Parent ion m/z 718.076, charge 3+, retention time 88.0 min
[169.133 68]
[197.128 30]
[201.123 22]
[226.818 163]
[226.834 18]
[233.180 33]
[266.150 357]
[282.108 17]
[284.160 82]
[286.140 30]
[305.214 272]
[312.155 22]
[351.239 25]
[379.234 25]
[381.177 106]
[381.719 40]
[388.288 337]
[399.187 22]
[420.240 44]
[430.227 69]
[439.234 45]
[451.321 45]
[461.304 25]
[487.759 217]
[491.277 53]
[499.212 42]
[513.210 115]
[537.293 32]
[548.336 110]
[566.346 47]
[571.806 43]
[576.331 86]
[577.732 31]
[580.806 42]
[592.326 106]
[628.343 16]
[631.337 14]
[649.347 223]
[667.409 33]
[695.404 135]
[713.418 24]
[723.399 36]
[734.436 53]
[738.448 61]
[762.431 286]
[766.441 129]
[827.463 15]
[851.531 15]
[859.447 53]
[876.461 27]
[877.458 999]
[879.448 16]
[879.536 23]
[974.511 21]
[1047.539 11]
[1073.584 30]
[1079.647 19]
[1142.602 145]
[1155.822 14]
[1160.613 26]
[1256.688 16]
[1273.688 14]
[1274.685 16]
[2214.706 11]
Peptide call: not identified

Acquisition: The digesting enzyme was trypsin. Instrument = Orbitrap Fusion Lumos.